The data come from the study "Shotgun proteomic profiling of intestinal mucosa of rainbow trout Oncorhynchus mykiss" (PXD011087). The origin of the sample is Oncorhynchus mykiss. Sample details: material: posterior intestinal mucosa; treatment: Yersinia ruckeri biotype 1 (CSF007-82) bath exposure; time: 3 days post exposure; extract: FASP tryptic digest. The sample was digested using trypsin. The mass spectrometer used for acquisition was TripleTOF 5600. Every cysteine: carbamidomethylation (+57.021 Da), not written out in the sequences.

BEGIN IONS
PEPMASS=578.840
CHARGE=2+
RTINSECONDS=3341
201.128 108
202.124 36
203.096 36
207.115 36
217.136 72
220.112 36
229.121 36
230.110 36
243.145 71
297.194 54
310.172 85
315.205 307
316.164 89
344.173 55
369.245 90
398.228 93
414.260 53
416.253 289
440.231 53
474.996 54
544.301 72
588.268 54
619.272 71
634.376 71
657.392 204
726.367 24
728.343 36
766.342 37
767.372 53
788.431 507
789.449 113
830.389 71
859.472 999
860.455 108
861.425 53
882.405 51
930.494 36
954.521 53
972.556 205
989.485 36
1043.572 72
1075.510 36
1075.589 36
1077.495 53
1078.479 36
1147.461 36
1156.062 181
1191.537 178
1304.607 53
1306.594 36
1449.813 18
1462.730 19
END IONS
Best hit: LAIAMLQTPAK
Assignment confidence: 99%
Modified residues: none | Chemical formula: C52H93N13O14S | Monoisotopic mass: 1155.6686 Da | Observed mass: 1155.665 Da
Labelled peaks: 859.47: y8, 788.43: y7, 315.21: y3, 416.25: y4, 972.56: y9, 657.39: y6, 369.25: b4, 544.30: y5, 1043.57: y10, 297.19: y3-H2O